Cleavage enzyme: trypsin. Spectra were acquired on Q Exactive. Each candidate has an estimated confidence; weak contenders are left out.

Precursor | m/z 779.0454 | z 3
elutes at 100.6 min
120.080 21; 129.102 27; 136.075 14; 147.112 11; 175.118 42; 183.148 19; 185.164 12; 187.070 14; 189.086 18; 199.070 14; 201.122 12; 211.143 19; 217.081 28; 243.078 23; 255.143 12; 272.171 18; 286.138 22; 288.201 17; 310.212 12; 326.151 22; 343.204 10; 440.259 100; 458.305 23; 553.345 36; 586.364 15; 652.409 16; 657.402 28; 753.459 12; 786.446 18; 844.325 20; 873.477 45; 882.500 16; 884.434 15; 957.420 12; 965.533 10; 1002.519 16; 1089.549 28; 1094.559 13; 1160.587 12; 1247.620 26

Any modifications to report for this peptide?
No, none to report.

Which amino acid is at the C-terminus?
It is arginine (R).

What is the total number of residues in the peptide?
Number of residues: 23.

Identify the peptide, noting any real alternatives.
SEGETEAASILSASESEAQGLLR (confident, 99%)

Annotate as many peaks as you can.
{"175.118": "y(1)", "187.070": "internal EG", "189.086": "a(2)", "199.070": "b(2)-H2O", "201.122": "internal SI", "217.081": "b(2)", "288.201": "y(2)", "458.305": "y(4)", "586.364": "y(5)", "657.402": "y(6)", "786.446": "y(7)", "844.325": "b(9)-H2O", "873.477": "y(8)", "957.420": "b(10)-H2O", "1002.519": "y(9)", "1089.549": "y(10)", "1160.587": "y(11)", "1247.620": "y(12)"}

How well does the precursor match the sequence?
The mass error is -1.8 ppm, as the calculated m/z is 779.0468.